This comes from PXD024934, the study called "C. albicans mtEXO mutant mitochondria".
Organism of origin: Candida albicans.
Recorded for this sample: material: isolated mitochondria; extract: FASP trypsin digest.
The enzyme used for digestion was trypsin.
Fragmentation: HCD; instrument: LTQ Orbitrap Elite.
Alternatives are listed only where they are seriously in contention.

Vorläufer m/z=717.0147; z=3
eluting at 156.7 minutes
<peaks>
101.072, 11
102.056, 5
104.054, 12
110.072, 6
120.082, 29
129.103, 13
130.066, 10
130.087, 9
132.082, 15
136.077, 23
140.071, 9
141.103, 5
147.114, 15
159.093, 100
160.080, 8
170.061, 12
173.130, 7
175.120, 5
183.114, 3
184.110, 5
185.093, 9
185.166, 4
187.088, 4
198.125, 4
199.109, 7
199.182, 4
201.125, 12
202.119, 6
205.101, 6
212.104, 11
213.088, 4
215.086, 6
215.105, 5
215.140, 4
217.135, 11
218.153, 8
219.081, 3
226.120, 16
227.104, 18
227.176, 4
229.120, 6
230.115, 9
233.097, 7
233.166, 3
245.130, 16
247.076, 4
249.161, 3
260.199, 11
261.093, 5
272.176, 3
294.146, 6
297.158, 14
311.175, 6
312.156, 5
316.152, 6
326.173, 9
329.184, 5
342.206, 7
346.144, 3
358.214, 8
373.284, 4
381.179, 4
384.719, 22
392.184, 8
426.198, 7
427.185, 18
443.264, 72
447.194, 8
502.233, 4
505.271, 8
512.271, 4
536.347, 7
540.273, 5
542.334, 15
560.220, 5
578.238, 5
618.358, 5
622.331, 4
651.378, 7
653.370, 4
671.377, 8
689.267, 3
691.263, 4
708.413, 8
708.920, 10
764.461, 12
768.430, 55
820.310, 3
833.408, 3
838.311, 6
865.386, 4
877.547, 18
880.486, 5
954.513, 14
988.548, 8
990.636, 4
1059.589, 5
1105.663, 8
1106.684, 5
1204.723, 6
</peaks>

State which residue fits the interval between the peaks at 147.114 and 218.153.
A residue mass of 71.037, that of alanine (A), matches the observed gap of 71.039.

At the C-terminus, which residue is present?
Residue: lysine (K).

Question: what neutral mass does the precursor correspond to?
2148.022 Da. Working: subtract the proton mass 1.00728 from the m/z, then multiply by 3.

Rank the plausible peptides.
MTVDMMEPFIWPEVPQAK
Confidence: 0.99

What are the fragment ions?
* 101.072 = imm Q
* 102.056 = imm E
* 104.054 = imm M
* 120.082 = imm F
* 129.103 = y1-H2O
* 130.087 = y1-NH3
* 147.114 = y1
* 159.093 = imm W
* 198.125 = internal PQ-CO
* 199.109 = internal EP-CO
* 201.125 = y2-NH3
* 205.101 = a2
* 215.086 = b2-H2O
* 215.105 = internal VD
* 217.135 = internal PF-CO
* 218.153 = y2
* 219.081 = internal DM-CO
* 226.120 = internal PQ
* 227.104 = internal EP
* 229.120 = internal EV
* 233.097 = b2
* 245.130 = internal PF
* 247.076 = internal DM
* 261.093 = internal ME
* 297.158 = internal PQA
* 316.152 = internal TVD
* 326.173 = internal PEV
* 329.184 = y3-NH3
* 346.144 = internal VDM
* 358.214 = internal PFI
* 384.719 = y7^2
* 443.264 = y4
* 447.194 = b4
* 542.334 = y5
* 560.220 = b5-H2O
* 578.238 = b5
* 653.370 = y6-H2O
* 671.377 = y6
* 691.263 = b6-H2O
* 768.430 = y7
* 820.310 = b7-H2O
* 954.513 = y8
Likely also present: QTVDILIDYIIK (2+, m/z 717.42): b2 230.115, y2 260.199, y3 373.284, y4 536.347, y5 651.378, y6 764.461, y7 877.547, y8 990.636, y9 1105.663, y10 1204.723